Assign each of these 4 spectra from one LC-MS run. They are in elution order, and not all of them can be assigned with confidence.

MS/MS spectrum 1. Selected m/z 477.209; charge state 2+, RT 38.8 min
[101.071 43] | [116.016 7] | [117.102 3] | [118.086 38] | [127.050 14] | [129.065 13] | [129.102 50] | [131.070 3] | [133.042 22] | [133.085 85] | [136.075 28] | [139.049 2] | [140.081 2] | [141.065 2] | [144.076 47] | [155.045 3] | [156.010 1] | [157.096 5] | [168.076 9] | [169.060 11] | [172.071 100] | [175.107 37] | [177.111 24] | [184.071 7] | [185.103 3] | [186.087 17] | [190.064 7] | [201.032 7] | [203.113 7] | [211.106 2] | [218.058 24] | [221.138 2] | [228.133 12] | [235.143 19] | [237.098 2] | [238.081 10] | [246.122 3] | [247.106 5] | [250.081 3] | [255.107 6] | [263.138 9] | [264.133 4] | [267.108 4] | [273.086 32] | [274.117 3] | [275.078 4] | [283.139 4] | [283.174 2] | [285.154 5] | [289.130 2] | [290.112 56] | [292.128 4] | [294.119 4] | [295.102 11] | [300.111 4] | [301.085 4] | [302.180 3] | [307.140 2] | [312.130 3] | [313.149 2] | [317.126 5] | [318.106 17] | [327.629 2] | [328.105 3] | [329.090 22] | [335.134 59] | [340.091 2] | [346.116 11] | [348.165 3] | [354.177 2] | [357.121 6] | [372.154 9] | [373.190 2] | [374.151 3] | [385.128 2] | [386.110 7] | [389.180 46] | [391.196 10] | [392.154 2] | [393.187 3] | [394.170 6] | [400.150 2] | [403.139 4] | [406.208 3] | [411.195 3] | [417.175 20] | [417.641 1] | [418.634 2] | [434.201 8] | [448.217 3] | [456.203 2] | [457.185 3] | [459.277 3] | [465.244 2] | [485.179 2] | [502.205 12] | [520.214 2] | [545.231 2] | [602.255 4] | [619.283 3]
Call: unassigned

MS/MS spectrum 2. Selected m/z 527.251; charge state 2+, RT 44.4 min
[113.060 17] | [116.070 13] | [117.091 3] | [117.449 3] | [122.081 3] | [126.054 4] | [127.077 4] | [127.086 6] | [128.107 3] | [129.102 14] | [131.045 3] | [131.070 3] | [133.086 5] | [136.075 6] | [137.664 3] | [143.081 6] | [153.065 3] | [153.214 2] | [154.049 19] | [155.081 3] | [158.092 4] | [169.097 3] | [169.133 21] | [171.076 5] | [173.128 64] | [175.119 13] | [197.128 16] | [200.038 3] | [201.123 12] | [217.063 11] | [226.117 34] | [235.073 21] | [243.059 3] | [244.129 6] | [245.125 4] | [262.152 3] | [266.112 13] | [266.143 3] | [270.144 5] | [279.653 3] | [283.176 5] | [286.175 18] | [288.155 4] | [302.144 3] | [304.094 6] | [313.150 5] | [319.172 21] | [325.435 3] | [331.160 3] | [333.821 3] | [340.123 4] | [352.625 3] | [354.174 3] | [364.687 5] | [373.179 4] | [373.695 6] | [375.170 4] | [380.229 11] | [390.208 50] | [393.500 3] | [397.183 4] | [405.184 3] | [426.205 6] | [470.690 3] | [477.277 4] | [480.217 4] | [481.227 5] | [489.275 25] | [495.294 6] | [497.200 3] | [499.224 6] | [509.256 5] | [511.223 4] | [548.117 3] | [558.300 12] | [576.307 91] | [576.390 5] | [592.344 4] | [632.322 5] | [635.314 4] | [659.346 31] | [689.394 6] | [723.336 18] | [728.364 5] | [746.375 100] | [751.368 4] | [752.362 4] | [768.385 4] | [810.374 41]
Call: [Carbamyl]-SISM[Oxidation]SVAGSR
Assignment confidence: 90%
Explained peaks: 746.375 = y8-64 | 576.307 = y6 | 390.208 = y4 | 810.374 = y8 | 226.117 = b2-18 | 659.346 = y7-64 | 489.275 = y5 | 319.172 = y3 | 723.336 = y7 | 175.119 = y1 | 558.300 = y6-18 | 244.129 = b2 | 313.150 = b3-18 | 373.179 = y4-17 | 158.092 = y1-17 | 245.125 = y2-17 | 397.183 = y8-17(2+) | 302.144 = y3-17 | 262.152 = y2 | 131.045 = b1 | 331.160 = b3 | 279.653 = y6-18(2+)

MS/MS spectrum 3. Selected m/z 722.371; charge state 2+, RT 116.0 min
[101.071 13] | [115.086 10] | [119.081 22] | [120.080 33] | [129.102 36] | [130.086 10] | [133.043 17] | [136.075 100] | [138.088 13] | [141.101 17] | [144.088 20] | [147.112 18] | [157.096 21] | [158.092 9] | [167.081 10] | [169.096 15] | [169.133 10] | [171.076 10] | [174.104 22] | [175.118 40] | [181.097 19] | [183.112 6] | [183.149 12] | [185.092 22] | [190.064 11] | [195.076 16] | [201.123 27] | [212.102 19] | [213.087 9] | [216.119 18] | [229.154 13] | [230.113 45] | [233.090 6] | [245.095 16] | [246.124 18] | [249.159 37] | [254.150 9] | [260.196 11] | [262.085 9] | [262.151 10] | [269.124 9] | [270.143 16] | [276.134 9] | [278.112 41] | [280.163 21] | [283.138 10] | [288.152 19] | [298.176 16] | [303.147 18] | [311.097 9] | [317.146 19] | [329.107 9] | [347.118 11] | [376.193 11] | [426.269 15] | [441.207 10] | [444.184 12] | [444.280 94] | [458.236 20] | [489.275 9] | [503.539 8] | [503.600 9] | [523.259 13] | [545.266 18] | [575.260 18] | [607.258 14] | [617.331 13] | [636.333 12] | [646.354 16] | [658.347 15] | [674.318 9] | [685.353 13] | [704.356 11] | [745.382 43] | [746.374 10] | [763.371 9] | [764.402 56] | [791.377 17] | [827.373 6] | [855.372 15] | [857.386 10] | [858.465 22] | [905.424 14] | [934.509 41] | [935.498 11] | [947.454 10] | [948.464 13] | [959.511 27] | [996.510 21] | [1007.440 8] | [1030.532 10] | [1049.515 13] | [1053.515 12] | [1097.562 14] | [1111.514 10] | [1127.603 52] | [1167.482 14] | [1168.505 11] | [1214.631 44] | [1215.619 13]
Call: TQSPATLSLSPGER
Assignment confidence: 99%
Explained peaks: 1127.603 = y11 | 230.113 = b2 | 1214.631 = y12 | 745.382 = y7 | 175.118 = y1 | 959.511 = y9 | 858.465 = y8 | 280.163 = int. LSP-18 | 458.236 = y4 | 317.146 = b3 | 288.152 = int. SLS | 212.102 = b2-18 | 545.266 = y5 | 298.176 = int. LSP | 270.143 = int. PAT | 658.347 = y6 | 101.071 = immonium Q | 441.207 = y4-17 | 158.092 = y1-17 | 213.087 = b2-17

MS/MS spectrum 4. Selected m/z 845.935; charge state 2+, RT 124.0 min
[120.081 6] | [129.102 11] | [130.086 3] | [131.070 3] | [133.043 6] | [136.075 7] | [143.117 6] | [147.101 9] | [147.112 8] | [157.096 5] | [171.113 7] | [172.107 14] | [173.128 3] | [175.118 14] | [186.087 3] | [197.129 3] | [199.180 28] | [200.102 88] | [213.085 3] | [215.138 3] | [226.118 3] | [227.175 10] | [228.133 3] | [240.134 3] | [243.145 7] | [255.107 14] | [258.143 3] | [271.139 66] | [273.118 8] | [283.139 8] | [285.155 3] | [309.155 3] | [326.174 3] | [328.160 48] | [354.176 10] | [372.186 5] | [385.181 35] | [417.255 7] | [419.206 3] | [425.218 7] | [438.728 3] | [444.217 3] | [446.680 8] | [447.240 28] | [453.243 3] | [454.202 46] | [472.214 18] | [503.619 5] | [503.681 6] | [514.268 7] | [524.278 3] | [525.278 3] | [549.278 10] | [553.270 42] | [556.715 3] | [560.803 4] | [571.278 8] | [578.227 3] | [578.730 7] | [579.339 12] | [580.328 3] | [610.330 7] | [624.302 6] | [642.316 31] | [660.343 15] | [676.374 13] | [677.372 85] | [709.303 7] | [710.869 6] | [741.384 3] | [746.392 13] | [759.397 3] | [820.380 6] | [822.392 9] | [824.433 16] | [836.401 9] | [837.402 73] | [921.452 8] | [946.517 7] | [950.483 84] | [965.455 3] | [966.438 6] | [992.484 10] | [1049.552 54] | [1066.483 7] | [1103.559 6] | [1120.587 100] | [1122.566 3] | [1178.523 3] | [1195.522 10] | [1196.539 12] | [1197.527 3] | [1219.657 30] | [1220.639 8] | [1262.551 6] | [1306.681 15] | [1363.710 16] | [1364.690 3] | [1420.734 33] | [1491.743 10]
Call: [Carbamyl]-GVAGGSVAVLC[Carbamidomethyl]PYNRK
Assignment confidence: 90%
Explained peaks: 1120.587 = y9 | 200.102 = b2 | 677.372 = y5 | 950.483 = y7 | 837.402 = y6 | 271.139 = b3 | 1049.552 = y8 | 328.160 = b4 | 454.202 = b6-18 | 553.270 = b7-18 | 385.181 = b5 | 1420.734 = y13 | 642.316 = b8 | 1219.657 = y10 | 472.214 = b6 | 1363.710 = y12 | 1306.681 = y11 | 660.343 = y5-17 | 172.107 = a2 | 746.392 = y14(2+) | 129.102 = y1-18 | 571.278 = b7 | 273.118 = int. AGGS | 147.112 = y1 | 136.075 = immonium Y | 417.255 = y3 | 610.330 = y10(2+) | 171.113 = int. VA | 243.145 = a3 | 1103.559 = y9-17 | 143.117 = int. VA-28 | 820.380 = y6-17 | 710.869 = y13(2+) | 133.043 = immonium C(cam) | 624.302 = b8-18 | 560.803 = y9(2+) | 444.217 = a6 | 525.278 = y8(2+) | 186.087 = int. AGG | 741.384 = b9 | 240.134 = int. SVA-18 | 130.086 = y1-17 | 258.143 = int. SVA | 228.133 = int. VAG | 285.155 = int. VAGG

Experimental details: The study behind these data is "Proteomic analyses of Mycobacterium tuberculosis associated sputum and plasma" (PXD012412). Organisms in this study: Mycobacterium tuberculosis and Homo sapiens. Sample conditions: extract: FASP tryptic digest. Enzymatic digestion was performed using trypsin. Mass spectrometer Q Exactive, fragmentation HCD.